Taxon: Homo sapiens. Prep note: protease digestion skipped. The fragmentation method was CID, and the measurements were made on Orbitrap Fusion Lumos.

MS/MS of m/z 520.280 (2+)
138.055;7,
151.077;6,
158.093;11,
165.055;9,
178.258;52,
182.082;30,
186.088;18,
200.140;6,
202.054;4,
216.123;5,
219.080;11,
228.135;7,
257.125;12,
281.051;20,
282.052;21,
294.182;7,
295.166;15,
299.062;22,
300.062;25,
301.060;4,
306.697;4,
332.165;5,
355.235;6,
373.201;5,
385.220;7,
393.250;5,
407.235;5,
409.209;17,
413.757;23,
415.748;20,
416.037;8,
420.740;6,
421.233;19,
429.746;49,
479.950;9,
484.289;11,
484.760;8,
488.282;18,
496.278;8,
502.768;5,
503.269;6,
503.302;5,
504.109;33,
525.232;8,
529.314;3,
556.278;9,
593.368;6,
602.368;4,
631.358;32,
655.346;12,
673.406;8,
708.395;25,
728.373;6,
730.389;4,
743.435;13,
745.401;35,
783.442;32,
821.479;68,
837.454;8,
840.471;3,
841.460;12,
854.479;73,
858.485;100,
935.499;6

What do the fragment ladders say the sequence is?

Neutral mass 1038.545 Da (precursor m/z 520.280, 2+).

Reading from the C-terminal end, the y series starts at water plus a proton (19.018):
y1 182.082: +163.064 = Y
y2 295.166: +113.084 = L/I
y3 409.209: +114.043 = N
y4 556.278: +147.069 = F
y5 655.346: +99.068 = V
y6 783.442: +128.096 = K
y7 854.479: +71.037 = A
How far from the last y ion to MH+? 185.07 = perhaps A + N, or G + Q (order unknown)

b series, read from the N-terminus, beginning at a proton (1.007):
b2 186.088: +185.081 = perhaps A + N, or G + Q (order unknown)
b3 257.125: +71.037 = A
b4 385.220: +128.095 = K
b5 484.289: +99.069 = V
b6 631.358: +147.069 = F
b7 745.401: +114.043 = N
b8 858.485: +113.084 = L/I
Going from the last b ion to the whole peptide (MH+ minus water): 163.06 = Y

These steps get as far as {185.081}AKVFNLY, leaving the gaps open. L is written for L/I.

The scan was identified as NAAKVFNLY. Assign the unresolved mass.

The gap of 185.081 is NA, calculated 185.080.
Calculated mass 1038.550 Da; observed 1038.545 Da.

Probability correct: 0.99
Annotation: 182.08 y(1) | 295.17 y(2) | 409.21 y(3) | 556.28 y(4) | 655.35 y(5) | 783.44 y(6) | 854.48 y(7) | 186.09 b(2) | 257.13 b(3) | 385.22 b(4) | 484.29 b(5) | 631.36 b(6) | 745.40 b(7) | 373.20 b(7) 2+ | 858.49 b(8) | 429.75 b(8) 2+ | 837.45 y(7)-NH3 | 728.37 b(7)-NH3 | 840.47 b(8)-H2O | 841.46 b(8)-NH3 | 420.74 b(8)-H2O 2+ | 421.23 b(8)-NH3 2+ | 158.09 a(2) | 200.14 int(AK) | 228.14 int(NL)
Apparently also in the isolation window: AM(ox)LDTVVFK [z=2] - 219.08 b(2) | 294.18 y(2) | 332.17 b(3) | 393.25 y(3) | 593.37 y(5) | 708.40 y(6) | 821.48 y(7)